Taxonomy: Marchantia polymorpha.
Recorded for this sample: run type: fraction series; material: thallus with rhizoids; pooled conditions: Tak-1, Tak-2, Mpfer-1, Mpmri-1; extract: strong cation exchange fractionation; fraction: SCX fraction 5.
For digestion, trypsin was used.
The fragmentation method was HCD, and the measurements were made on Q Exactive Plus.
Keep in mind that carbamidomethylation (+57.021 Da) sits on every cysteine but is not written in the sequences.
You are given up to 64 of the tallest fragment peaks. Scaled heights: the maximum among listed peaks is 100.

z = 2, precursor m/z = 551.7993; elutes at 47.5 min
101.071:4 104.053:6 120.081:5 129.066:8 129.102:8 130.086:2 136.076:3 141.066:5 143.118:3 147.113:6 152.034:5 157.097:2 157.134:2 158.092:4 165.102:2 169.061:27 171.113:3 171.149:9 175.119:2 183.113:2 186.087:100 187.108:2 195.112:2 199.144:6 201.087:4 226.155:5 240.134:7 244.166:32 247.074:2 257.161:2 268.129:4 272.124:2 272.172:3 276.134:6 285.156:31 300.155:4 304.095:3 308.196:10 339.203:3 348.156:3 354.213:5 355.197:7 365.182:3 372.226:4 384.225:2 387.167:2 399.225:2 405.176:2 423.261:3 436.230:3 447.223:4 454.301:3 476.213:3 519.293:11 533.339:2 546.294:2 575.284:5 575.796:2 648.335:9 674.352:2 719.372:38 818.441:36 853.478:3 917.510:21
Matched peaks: 147.113 [y(1) +K] | 244.166 [y(2) +P] | 372.226 [y(3) +Q] | 519.293 [y(4) +F] | 648.335 [y(5) +E] | 719.372 [y(6) +A] | 818.441 [y(7) +V] | 917.510 [y(8) +V] | 186.087 [b(2) +GQ] | 285.156 [b(3) +V] | 384.225 [b(4) +V] | 129.102 [y(1)-H2O] | 130.086 [y(1)-NH3] | 226.155 [y(2)-H2O] | 354.213 [y(3)-H2O] | 355.197 [y(3)-NH3] | 169.061 [b(2)-NH3] | 268.129 [b(3)-NH3] | 158.092 [a(2)] | 257.161 [a(3)] | 143.118 [VA-CO internal] | 171.113 [VA internal] | 171.149 [VV-CO internal] | 199.144 [VV internal] | 201.087 [AE internal] | 276.134 [FQ internal] | 300.155 [VAE internal] | 348.156 [AEF internal] | 387.167 [EFQ-H2O internal] | 399.225 [VVAE internal] | 405.176 [EFQ internal] | 447.223 [VAEF internal] | 476.213 [AEFQ internal] | 101.071 [Q immonium] | 120.081 [F immonium]
Putative IDs:
1) GQVVAEFQPK	99%
Mods: none; Formula: C50H79N13O15; Monoisotopic mass: 1101.5819 Da; Precursor error: +2.0 ppm; Explained intensity: 81%; Bond coverage: 8 of 9; Observed mass: 1101.584 Da; Residues whose order the peaks leave open: G1-Q2